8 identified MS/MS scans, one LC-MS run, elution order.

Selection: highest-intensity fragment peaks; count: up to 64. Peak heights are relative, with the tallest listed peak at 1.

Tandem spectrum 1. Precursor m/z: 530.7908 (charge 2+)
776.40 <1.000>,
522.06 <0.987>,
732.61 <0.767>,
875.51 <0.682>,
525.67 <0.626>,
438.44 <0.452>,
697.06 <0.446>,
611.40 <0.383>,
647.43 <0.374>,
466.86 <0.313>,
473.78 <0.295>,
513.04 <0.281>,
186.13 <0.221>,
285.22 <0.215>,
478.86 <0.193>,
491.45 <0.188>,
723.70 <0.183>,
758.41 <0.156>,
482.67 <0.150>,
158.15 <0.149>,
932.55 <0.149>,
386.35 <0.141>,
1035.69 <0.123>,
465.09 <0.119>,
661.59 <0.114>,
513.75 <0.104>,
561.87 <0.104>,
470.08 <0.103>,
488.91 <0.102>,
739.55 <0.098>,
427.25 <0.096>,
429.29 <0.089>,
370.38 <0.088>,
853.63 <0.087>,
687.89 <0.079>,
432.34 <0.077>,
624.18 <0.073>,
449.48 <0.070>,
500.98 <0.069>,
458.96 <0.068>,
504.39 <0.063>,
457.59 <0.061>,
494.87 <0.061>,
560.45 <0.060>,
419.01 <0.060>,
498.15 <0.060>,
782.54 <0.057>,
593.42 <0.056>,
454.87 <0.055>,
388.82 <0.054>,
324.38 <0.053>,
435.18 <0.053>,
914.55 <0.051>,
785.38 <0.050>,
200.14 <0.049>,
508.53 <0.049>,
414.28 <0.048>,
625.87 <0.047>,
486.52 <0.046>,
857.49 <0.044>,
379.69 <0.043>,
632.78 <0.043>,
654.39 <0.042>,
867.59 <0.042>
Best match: NAVESKREK (prob. 99%)
Mods: none
Share of listed intensity explained: 48%
Protein's organism: Pogona vitticeps
What each peak is:
776.40 <1.000> y6,
522.06 <0.987> precursor-18^2+,
732.61 <0.767> ?,
875.51 <0.682> y7,
525.67 <0.626> ?,
438.44 <0.452> y7^2+,
697.06 <0.446> ?,
611.40 <0.383> b6-18,
647.43 <0.374> y5,
466.86 <0.313> ?,
473.78 <0.295> y8^2+,
513.04 <0.281> ?,
186.13 <0.221> b2,
285.22 <0.215> b3,
478.86 <0.193> ?,
491.45 <0.188> ?,
723.70 <0.183> ?,
758.41 <0.156> y6-18,
482.67 <0.150> ?,
158.15 <0.149> a2,
932.55 <0.149> ?,
386.35 <0.141> ?,
1035.69 <0.123> ?,
465.09 <0.119> ?,
661.59 <0.114> ?,
513.75 <0.104> ?,
561.87 <0.104> ?,
470.08 <0.103> ?,
488.91 <0.102> ?,
739.55 <0.098> ?,
427.25 <0.096> ?,
429.29 <0.089> y7-18^2+,
370.38 <0.088> ?,
853.63 <0.087> ?,
687.89 <0.079> ?,
432.34 <0.077> y3,
624.18 <0.073> ?,
449.48 <0.070> ?,
500.98 <0.069> ?,
458.96 <0.068> ?,
504.39 <0.063> ?,
457.59 <0.061> ?,
494.87 <0.061> ?,
560.45 <0.060> y4,
419.01 <0.060> ?,
498.15 <0.060> ?,
782.54 <0.057> ?,
593.42 <0.056> ?,
454.87 <0.055> ?,
388.82 <0.054> y6^2+,
324.38 <0.053> y5^2+,
435.18 <0.053> ?,
914.55 <0.051> b8,
785.38 <0.050> b7,
200.14 <0.049> ?,
508.53 <0.049> ?,
414.28 <0.048> ?,
625.87 <0.047> ?,
486.52 <0.046> ?,
857.49 <0.044> y7-18,
379.69 <0.043> ?,
632.78 <0.043> ?,
654.39 <0.042> ?,
867.59 <0.042> ?

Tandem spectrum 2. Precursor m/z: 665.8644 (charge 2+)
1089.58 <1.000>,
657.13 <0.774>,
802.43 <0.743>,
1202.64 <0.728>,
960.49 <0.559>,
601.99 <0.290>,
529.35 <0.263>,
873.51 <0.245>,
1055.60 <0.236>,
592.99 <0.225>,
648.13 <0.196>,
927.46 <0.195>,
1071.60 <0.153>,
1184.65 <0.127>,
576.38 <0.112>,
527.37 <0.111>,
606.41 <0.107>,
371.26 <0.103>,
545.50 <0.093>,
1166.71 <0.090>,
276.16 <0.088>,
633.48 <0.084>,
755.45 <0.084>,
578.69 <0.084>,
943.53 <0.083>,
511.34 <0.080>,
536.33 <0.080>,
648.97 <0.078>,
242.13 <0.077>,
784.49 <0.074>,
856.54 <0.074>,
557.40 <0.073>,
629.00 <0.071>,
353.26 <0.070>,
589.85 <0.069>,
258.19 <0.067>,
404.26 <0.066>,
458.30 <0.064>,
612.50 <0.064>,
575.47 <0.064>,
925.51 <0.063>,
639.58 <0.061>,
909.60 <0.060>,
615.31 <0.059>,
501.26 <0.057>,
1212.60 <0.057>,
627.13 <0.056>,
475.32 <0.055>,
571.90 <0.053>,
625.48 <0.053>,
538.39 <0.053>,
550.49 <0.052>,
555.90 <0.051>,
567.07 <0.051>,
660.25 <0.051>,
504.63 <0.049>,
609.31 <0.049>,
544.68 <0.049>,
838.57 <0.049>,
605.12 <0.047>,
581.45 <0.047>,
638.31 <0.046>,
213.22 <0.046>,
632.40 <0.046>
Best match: KLESAPETAKEK (prob. 99%)
Mods: none
Share of listed intensity explained: 75%
Protein's organism: Pogona vitticeps
What each peak is:
1089.58 <1.000> y10,
657.13 <0.774> precursor-18^2+,
802.43 <0.743> y7,
1202.64 <0.728> y11,
960.49 <0.559> y9,
601.99 <0.290> y11^2+,
529.35 <0.263> b5,
873.51 <0.245> y8,
1055.60 <0.236> b10,
592.99 <0.225> b11^2+ or y11-18^2+,
648.13 <0.196> ?,
927.46 <0.195> b9,
1071.60 <0.153> y10-18,
1184.65 <0.127> b11,
576.38 <0.112> y5,
527.37 <0.111> ?,
606.41 <0.107> ?,
371.26 <0.103> b3,
545.50 <0.093> y10^2+,
1166.71 <0.090> b11-18,
276.16 <0.088> y2,
633.48 <0.084> ?,
755.45 <0.084> b7,
578.69 <0.084> ?,
943.53 <0.083> y9-17,
511.34 <0.080> b5-18,
536.33 <0.080> ?,
648.97 <0.078> ?,
242.13 <0.077> b2,
784.49 <0.074> y7-18,
856.54 <0.074> ?,
557.40 <0.073> ?,
629.00 <0.071> ?,
353.26 <0.070> ?,
589.85 <0.069> ?,
258.19 <0.067> y2-18,
404.26 <0.066> y3,
458.30 <0.064> ?,
612.50 <0.064> ?,
575.47 <0.064> ?,
925.51 <0.063> ?,
639.58 <0.061> ?,
909.60 <0.060> b9-18,
615.31 <0.059> ?,
501.26 <0.057> a5,
1212.60 <0.057> ?,
627.13 <0.056> ?,
475.32 <0.055> y4,
571.90 <0.053> ?,
625.48 <0.053> ?,
538.39 <0.053> ?,
550.49 <0.052> ?,
555.90 <0.051> ?,
567.07 <0.051> ?,
660.25 <0.051> ?,
504.63 <0.049> ?,
609.31 <0.049> b6-17,
544.68 <0.049> ?,
838.57 <0.049> b8-18,
605.12 <0.047> ?,
581.45 <0.047> ?,
638.31 <0.046> ?,
213.22 <0.046> ?,
632.40 <0.046> ?

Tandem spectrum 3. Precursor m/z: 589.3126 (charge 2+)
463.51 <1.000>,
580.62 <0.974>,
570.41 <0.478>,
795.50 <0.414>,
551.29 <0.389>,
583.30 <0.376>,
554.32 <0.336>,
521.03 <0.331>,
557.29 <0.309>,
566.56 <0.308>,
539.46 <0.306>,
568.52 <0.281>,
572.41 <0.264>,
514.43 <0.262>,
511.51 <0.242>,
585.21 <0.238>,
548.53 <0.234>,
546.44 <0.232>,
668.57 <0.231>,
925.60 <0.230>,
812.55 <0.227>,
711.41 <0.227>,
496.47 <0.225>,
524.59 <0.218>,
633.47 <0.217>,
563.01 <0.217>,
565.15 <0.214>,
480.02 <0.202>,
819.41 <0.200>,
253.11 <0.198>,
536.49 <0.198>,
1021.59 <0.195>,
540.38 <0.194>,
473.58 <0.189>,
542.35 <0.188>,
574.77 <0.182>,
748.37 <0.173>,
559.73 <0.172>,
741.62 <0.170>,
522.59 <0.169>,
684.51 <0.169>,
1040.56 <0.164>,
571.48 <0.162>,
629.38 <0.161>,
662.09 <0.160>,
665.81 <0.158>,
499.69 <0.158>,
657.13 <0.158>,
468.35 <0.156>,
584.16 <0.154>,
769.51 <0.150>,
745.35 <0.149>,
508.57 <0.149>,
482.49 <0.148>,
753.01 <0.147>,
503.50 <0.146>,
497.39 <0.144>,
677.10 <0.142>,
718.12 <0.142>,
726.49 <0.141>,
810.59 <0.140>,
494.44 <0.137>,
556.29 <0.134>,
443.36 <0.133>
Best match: HDINAGAARPR (prob. 99%)
Mods: none
Share of listed intensity explained: 28%
Protein's organism: Pogona vitticeps
What each peak is:
463.51 <1.000> y9^2+,
580.62 <0.974> precursor-18^2+,
570.41 <0.478> y5,
795.50 <0.414> ?,
551.29 <0.389> b5,
583.30 <0.376> ?,
554.32 <0.336> ?,
521.03 <0.331> y10^2+,
557.29 <0.309> ?,
566.56 <0.308> ?,
539.46 <0.306> ?,
568.52 <0.281> ?,
572.41 <0.264> ?,
514.43 <0.262> ?,
511.51 <0.242> ?,
585.21 <0.238> ?,
548.53 <0.234> ?,
546.44 <0.232> ?,
668.57 <0.231> ?,
925.60 <0.230> y9,
812.55 <0.227> y8,
711.41 <0.227> ?,
496.47 <0.225> ?,
524.59 <0.218> ?,
633.47 <0.217> ?,
563.01 <0.217> ?,
565.15 <0.214> ?,
480.02 <0.202> ?,
819.41 <0.200> ?,
253.11 <0.198> b2,
536.49 <0.198> ?,
1021.59 <0.195> ?,
540.38 <0.194> ?,
473.58 <0.189> ?,
542.35 <0.188> ?,
574.77 <0.182> ?,
748.37 <0.173> ?,
559.73 <0.172> ?,
741.62 <0.170> ?,
522.59 <0.169> ?,
684.51 <0.169> ?,
1040.56 <0.164> y10,
571.48 <0.162> y5 isotope,
629.38 <0.161> ?,
662.09 <0.160> ?,
665.81 <0.158> ?,
499.69 <0.158> ?,
657.13 <0.158> ?,
468.35 <0.156> ?,
584.16 <0.154> ?,
769.51 <0.150> ?,
745.35 <0.149> ?,
508.57 <0.149> ?,
482.49 <0.148> ?,
753.01 <0.147> ?,
503.50 <0.146> ?,
497.39 <0.144> ?,
677.10 <0.142> ?,
718.12 <0.142> ?,
726.49 <0.141> ?,
810.59 <0.140> ?,
494.44 <0.137> ?,
556.29 <0.134> ?,
443.36 <0.133> ?

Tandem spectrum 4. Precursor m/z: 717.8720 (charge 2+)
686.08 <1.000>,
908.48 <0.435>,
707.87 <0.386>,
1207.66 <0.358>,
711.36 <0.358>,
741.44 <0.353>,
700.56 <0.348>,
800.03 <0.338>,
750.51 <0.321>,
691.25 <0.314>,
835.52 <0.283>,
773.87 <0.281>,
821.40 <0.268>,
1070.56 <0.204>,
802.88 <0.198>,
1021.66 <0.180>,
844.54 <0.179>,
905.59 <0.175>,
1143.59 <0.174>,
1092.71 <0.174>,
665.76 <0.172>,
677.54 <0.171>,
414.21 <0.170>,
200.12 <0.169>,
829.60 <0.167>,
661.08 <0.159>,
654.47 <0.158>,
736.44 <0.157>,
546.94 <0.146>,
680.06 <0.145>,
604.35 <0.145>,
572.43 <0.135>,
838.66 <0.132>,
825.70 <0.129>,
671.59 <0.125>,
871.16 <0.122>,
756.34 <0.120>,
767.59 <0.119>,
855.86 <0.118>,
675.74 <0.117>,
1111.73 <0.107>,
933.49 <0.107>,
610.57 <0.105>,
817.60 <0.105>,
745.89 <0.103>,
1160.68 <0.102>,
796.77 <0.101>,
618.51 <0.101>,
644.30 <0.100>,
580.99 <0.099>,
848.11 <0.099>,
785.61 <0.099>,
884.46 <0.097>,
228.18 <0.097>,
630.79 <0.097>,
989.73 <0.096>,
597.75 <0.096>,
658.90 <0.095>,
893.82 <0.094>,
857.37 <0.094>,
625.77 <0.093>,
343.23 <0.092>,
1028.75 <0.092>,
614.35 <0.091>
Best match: NIDALSGM(ox)EGRKK (prob. 99%)
Mods: oxidation on M8
Share of listed intensity explained: 25%
Protein's organism: Pogona vitticeps
What each peak is:
686.08 <1.000> ?,
908.48 <0.435> y8,
707.87 <0.386> ?,
1207.66 <0.358> y11,
711.36 <0.358> ?,
741.44 <0.353> ?,
700.56 <0.348> ?,
800.03 <0.338> ?,
750.51 <0.321> ?,
691.25 <0.314> ?,
835.52 <0.283> ?,
773.87 <0.281> ?,
821.40 <0.268> y7,
1070.56 <0.204> ?,
802.88 <0.198> ?,
1021.66 <0.180> y9,
844.54 <0.179> ?,
905.59 <0.175> ?,
1143.59 <0.174> b11-17,
1092.71 <0.174> y10,
665.76 <0.172> ?,
677.54 <0.171> ?,
414.21 <0.170> b4,
200.12 <0.169> a2,
829.60 <0.167> ?,
661.08 <0.159> y12^2+,
654.47 <0.158> ?,
736.44 <0.157> ?,
546.94 <0.146> y10^2+,
680.06 <0.145> ?,
604.35 <0.145> y11^2+,
572.43 <0.135> ?,
838.66 <0.132> ?,
825.70 <0.129> ?,
671.59 <0.125> ?,
871.16 <0.122> ?,
756.34 <0.120> ?,
767.59 <0.119> ?,
855.86 <0.118> ?,
675.74 <0.117> ?,
1111.73 <0.107> ?,
933.49 <0.107> ?,
610.57 <0.105> ?,
817.60 <0.105> ?,
745.89 <0.103> ?,
1160.68 <0.102> b11,
796.77 <0.101> ?,
618.51 <0.101> ?,
644.30 <0.100> ?,
580.99 <0.099> b11^2+,
848.11 <0.099> ?,
785.61 <0.099> ?,
884.46 <0.097> ?,
228.18 <0.097> b2,
630.79 <0.097> ?,
989.73 <0.096> ?,
597.75 <0.096> ?,
658.90 <0.095> ?,
893.82 <0.094> ?,
857.37 <0.094> ?,
625.77 <0.093> ?,
343.23 <0.092> b3,
1028.75 <0.092> ?,
614.35 <0.091> b6

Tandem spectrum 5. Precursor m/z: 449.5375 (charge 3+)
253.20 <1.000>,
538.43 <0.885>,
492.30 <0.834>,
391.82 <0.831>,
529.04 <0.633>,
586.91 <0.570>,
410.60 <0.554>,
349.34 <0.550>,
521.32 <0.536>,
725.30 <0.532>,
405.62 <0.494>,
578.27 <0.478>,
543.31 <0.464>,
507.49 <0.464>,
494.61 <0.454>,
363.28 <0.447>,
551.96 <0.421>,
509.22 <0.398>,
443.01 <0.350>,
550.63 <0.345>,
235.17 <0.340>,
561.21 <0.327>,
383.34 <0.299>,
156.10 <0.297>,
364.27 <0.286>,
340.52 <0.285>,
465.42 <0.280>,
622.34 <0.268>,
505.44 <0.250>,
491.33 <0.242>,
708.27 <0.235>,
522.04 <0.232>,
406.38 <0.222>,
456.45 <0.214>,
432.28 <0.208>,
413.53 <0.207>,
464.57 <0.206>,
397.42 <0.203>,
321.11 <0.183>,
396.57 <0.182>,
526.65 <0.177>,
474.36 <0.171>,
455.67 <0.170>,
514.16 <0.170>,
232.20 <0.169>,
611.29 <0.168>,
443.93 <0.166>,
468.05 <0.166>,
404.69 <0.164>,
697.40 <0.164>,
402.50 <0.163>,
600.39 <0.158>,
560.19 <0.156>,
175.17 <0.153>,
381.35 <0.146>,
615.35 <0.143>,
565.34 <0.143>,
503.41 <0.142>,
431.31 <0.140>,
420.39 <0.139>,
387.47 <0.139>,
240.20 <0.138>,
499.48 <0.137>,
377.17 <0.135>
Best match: C(cam)C(cam)KEFLQQPH (prob. 99%)
Mods: carbamidomethylation on C1 and carbamidomethylation on C2
Share of listed intensity explained: 23%
Protein's organism: Pogona vitticeps
What each peak is:
253.20 <1.000> y2,
538.43 <0.885> ?,
492.30 <0.834> ?,
391.82 <0.831> ?,
529.04 <0.633> ?,
586.91 <0.570> ?,
410.60 <0.554> ?,
349.34 <0.550> ?,
521.32 <0.536> ?,
725.30 <0.532> b5,
405.62 <0.494> ?,
578.27 <0.478> b4,
543.31 <0.464> ?,
507.49 <0.464> ?,
494.61 <0.454> ?,
363.28 <0.447> b5^2+,
551.96 <0.421> ?,
509.22 <0.398> y4,
443.01 <0.350> ?,
550.63 <0.345> ?,
235.17 <0.340> y2-18,
561.21 <0.327> b4-17,
383.34 <0.299> ?,
156.10 <0.297> y1,
364.27 <0.286> ?,
340.52 <0.285> ?,
465.42 <0.280> ?,
622.34 <0.268> y5,
505.44 <0.250> ?,
491.33 <0.242> ?,
708.27 <0.235> ?,
522.04 <0.232> ?,
406.38 <0.222> ?,
456.45 <0.214> ?,
432.28 <0.208> ?,
413.53 <0.207> ?,
464.57 <0.206> ?,
397.42 <0.203> ?,
321.11 <0.183> b2,
396.57 <0.182> ?,
526.65 <0.177> ?,
474.36 <0.171> ?,
455.67 <0.170> ?,
514.16 <0.170> ?,
232.20 <0.169> ?,
611.29 <0.168> ?,
443.93 <0.166> ?,
468.05 <0.166> ?,
404.69 <0.164> ?,
697.40 <0.164> ?,
402.50 <0.163> ?,
600.39 <0.158> ?,
560.19 <0.156> b4-18,
175.17 <0.153> ?,
381.35 <0.146> y3,
615.35 <0.143> ?,
565.34 <0.143> ?,
503.41 <0.142> ?,
431.31 <0.140> ?,
420.39 <0.139> ?,
387.47 <0.139> ?,
240.20 <0.138> ?,
499.48 <0.137> ?,
377.17 <0.135> ?

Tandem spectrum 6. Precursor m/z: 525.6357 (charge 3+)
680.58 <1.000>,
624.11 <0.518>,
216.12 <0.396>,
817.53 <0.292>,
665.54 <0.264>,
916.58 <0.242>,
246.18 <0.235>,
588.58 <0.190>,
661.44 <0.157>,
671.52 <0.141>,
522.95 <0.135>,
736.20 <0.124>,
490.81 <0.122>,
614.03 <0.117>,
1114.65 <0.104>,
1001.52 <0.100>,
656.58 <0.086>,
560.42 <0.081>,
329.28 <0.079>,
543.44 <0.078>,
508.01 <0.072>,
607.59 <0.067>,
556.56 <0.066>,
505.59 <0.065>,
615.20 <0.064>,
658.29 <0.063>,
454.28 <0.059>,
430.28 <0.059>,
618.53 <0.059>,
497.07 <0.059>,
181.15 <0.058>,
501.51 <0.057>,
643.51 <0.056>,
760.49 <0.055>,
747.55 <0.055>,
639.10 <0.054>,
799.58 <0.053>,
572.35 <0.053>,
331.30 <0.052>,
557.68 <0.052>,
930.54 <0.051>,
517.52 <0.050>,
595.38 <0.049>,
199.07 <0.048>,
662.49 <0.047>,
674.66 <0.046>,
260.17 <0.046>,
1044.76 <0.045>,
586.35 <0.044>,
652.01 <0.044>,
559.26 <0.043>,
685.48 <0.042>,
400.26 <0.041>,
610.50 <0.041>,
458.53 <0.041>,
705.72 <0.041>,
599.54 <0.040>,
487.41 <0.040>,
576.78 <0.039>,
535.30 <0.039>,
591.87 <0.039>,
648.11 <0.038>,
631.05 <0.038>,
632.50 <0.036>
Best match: SQIAMKVGVTAKDVK (prob. 99%)
Mods: none
Share of listed intensity explained: 62%
Protein's organism: Pogona vitticeps
What each peak is:
680.58 <1.000> y13^2+,
624.11 <0.518> y12^2+,
216.12 <0.396> b2,
817.53 <0.292> y8,
665.54 <0.264> b13^2+,
916.58 <0.242> y9,
246.18 <0.235> y2,
588.58 <0.190> y11^2+,
661.44 <0.157> y6,
671.52 <0.141> y13-18^2+,
522.95 <0.135> y10^2+,
736.20 <0.124> ?,
490.81 <0.122> ?,
614.03 <0.117> ?,
1114.65 <0.104> ?,
1001.52 <0.100> ?,
656.58 <0.086> b13-18^2+,
560.42 <0.081> y5,
329.28 <0.079> b3,
543.44 <0.078> ?,
508.01 <0.072> ?,
607.59 <0.067> ?,
556.56 <0.066> ?,
505.59 <0.065> ?,
615.20 <0.064> ?,
658.29 <0.063> ?,
454.28 <0.059> ?,
430.28 <0.059> ?,
618.53 <0.059> ?,
497.07 <0.059> ?,
181.15 <0.058> y3^2+,
501.51 <0.057> ?,
643.51 <0.056> y6-18,
760.49 <0.055> y7,
747.55 <0.055> ?,
639.10 <0.054> ?,
799.58 <0.053> ?,
572.35 <0.053> ?,
331.30 <0.052> ?,
557.68 <0.052> ?,
930.54 <0.051> ?,
517.52 <0.050> ?,
595.38 <0.049> ?,
199.07 <0.048> ?,
662.49 <0.047> y6 isotope,
674.66 <0.046> ?,
260.17 <0.046> ?,
1044.76 <0.045> y10,
586.35 <0.044> ?,
652.01 <0.044> ?,
559.26 <0.043> ?,
685.48 <0.042> ?,
400.26 <0.041> b4,
610.50 <0.041> ?,
458.53 <0.041> ?,
705.72 <0.041> ?,
599.54 <0.040> ?,
487.41 <0.040> ?,
576.78 <0.039> ?,
535.30 <0.039> ?,
591.87 <0.039> ?,
648.11 <0.038> ?,
631.05 <0.038> ?,
632.50 <0.036> ?

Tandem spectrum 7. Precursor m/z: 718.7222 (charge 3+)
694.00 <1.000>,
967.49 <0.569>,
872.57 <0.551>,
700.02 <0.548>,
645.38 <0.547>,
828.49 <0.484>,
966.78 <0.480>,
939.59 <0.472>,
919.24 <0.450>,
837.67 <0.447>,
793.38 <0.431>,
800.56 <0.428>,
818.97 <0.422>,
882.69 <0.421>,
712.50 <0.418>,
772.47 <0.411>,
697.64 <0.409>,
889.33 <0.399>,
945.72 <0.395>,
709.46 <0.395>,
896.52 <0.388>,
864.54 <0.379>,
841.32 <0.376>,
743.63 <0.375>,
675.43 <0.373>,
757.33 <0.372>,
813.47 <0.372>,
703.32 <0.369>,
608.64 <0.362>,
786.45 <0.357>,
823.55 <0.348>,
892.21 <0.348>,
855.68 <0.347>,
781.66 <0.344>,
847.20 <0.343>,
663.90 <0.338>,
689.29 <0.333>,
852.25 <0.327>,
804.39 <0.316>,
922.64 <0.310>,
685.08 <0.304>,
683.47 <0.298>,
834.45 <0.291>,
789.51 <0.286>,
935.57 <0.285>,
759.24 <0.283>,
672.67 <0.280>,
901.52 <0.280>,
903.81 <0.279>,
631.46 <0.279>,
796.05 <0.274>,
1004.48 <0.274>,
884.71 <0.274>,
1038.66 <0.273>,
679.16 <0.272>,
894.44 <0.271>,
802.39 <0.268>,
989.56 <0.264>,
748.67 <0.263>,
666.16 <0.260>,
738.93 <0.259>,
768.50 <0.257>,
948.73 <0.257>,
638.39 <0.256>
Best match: C(cam)RSAGIKVIMVTGDHPITAK (prob. 90%)
Mods: carbamidomethylation on C1
Share of listed intensity explained: 14%
What each peak is:
694.00 <1.000> ?,
967.49 <0.569> ?,
872.57 <0.551> b8,
700.02 <0.548> ?,
645.38 <0.547> b6,
828.49 <0.484> ?,
966.78 <0.480> ?,
939.59 <0.472> y9,
919.24 <0.450> ?,
837.67 <0.447> ?,
793.38 <0.431> ?,
800.56 <0.428> ?,
818.97 <0.422> ?,
882.69 <0.421> ?,
712.50 <0.418> ?,
772.47 <0.411> ?,
697.64 <0.409> ?,
889.33 <0.399> ?,
945.72 <0.395> ?,
709.46 <0.395> ?,
896.52 <0.388> ?,
864.54 <0.379> ?,
841.32 <0.376> ?,
743.63 <0.375> ?,
675.43 <0.373> ?,
757.33 <0.372> ?,
813.47 <0.372> b15^2+,
703.32 <0.369> ?,
608.64 <0.362> b11^2+,
786.45 <0.357> ?,
823.55 <0.348> ?,
892.21 <0.348> ?,
855.68 <0.347> ?,
781.66 <0.344> y7,
847.20 <0.343> ?,
663.90 <0.338> ?,
689.29 <0.333> ?,
852.25 <0.327> ?,
804.39 <0.316> ?,
922.64 <0.310> ?,
685.08 <0.304> ?,
683.47 <0.298> ?,
834.45 <0.291> ?,
789.51 <0.286> ?,
935.57 <0.285> ?,
759.24 <0.283> ?,
672.67 <0.280> ?,
901.52 <0.280> ?,
903.81 <0.279> ?,
631.46 <0.279> ?,
796.05 <0.274> ?,
1004.48 <0.274> b19^2+,
884.71 <0.274> ?,
1038.66 <0.273> y10,
679.16 <0.272> ?,
894.44 <0.271> ?,
802.39 <0.268> ?,
989.56 <0.264> ?,
748.67 <0.263> ?,
666.16 <0.260> ?,
738.93 <0.259> ?,
768.50 <0.257> ?,
948.73 <0.257> ?,
638.39 <0.256> ?

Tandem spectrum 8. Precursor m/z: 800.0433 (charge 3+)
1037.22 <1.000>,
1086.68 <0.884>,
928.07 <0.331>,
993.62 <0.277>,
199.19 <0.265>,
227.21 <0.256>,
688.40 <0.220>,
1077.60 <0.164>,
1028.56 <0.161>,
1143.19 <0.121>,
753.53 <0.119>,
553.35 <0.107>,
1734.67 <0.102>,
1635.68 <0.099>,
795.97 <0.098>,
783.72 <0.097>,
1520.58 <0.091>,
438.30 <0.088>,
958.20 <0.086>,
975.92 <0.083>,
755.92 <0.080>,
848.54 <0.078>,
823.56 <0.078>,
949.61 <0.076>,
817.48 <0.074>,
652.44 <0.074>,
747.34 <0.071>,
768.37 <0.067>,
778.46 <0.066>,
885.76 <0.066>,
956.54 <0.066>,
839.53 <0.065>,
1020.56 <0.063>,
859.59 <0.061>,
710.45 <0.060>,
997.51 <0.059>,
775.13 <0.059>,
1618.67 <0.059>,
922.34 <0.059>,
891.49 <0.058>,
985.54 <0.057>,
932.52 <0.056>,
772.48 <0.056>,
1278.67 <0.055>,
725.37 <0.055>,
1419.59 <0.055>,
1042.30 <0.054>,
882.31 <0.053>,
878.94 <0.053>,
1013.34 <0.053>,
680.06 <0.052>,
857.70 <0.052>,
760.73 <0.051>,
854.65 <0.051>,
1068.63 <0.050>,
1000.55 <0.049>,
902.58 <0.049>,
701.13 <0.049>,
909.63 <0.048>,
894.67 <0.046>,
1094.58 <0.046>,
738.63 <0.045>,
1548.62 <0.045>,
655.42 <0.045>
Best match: LLVSMC(cam)QGNRDENQTVDYQK (prob. 99%)
Mods: carbamidomethylation on C6
Share of listed intensity explained: 54%
Protein's organism: Pogona vitticeps
What each peak is:
1037.22 <1.000> y17^2+,
1086.68 <0.884> y18^2+,
928.07 <0.331> y15^2+,
993.62 <0.277> y16^2+,
199.19 <0.265> a2,
227.21 <0.256> b2,
688.40 <0.220> ?,
1077.60 <0.164> y18-18^2+,
1028.56 <0.161> ?,
1143.19 <0.121> y19^2+,
753.53 <0.119> y6,
553.35 <0.107> y4,
1734.67 <0.102> ?,
1635.68 <0.099> ?,
795.97 <0.098> ?,
783.72 <0.097> y13^2+,
1520.58 <0.091> ?,
438.30 <0.088> y3,
958.20 <0.086> ?,
975.92 <0.083> ?,
755.92 <0.080> ?,
848.54 <0.078> ?,
823.56 <0.078> b14^2+,
949.61 <0.076> ?,
817.48 <0.074> ?,
652.44 <0.074> y5,
747.34 <0.071> ?,
768.37 <0.067> ?,
778.46 <0.066> ?,
885.76 <0.066> ?,
956.54 <0.066> ?,
839.53 <0.065> ?,
1020.56 <0.063> ?,
859.59 <0.061> ?,
710.45 <0.060> ?,
997.51 <0.059> ?,
775.13 <0.059> ?,
1618.67 <0.059> ?,
922.34 <0.059> ?,
891.49 <0.058> ?,
985.54 <0.057> b9-18,
932.52 <0.056> ?,
772.48 <0.056> ?,
1278.67 <0.055> ?,
725.37 <0.055> ?,
1419.59 <0.055> ?,
1042.30 <0.054> ?,
882.31 <0.053> ?,
878.94 <0.053> ?,
1013.34 <0.053> ?,
680.06 <0.052> ?,
857.70 <0.052> ?,
760.73 <0.051> ?,
854.65 <0.051> ?,
1068.63 <0.050> ?,
1000.55 <0.049> ?,
902.58 <0.049> ?,
701.13 <0.049> ?,
909.63 <0.048> ?,
894.67 <0.046> ?,
1094.58 <0.046> ?,
738.63 <0.045> ?,
1548.62 <0.045> ?,
655.42 <0.045> ?

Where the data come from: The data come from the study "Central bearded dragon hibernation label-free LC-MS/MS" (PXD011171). Derived from Pogona vitticeps. The protease here was trypsin. MS instrument: Orbitrap Fusion Lumos. MS2 resolution: low (0.5 m/z tolerance).